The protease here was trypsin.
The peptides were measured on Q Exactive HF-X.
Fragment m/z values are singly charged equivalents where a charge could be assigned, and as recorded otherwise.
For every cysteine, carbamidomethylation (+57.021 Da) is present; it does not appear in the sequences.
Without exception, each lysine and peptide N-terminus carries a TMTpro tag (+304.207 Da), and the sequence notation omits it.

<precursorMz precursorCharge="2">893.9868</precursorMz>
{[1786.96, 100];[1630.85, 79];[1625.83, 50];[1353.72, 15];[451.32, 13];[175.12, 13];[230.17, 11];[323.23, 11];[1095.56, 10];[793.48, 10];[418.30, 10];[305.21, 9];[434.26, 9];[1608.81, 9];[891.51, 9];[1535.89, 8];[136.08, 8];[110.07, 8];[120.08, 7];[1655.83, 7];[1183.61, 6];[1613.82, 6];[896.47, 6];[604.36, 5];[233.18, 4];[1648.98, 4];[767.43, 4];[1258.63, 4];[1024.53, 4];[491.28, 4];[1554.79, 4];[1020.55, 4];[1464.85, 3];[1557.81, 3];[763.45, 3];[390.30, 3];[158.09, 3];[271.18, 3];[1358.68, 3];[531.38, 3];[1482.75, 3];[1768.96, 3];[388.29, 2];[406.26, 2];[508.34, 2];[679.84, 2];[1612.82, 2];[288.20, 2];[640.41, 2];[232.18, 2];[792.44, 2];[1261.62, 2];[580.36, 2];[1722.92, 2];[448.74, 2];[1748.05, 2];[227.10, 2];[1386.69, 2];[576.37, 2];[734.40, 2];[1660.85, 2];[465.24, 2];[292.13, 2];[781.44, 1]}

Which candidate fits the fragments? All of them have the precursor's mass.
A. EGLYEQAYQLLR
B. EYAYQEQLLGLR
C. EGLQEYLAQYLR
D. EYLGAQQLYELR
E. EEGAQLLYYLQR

A fits best. Per candidate, the matched b and y ions number 16 for A, 4 for B, 9 for C, 6 for D and 3 for E.

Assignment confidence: secure
Interpreted peaks: 136.08: imm Y; 158.09: y1-NH3; 175.12: y1; 271.18: y2-NH3; 288.20: y2; 305.21: tag ion; 406.26: a1; 434.26: b1; 491.28: b2; 576.37: a3; 604.36: b3; 763.45: y6; 767.43: b4; 891.51: y7; 896.47: b5; 1020.55: y8; 1024.53: b6; 1095.56: b7; 1183.61: y9; 1258.63: b8; 1353.72: y11; 1386.69: b9; 1482.75: b10-NH3; 1786.96: precursor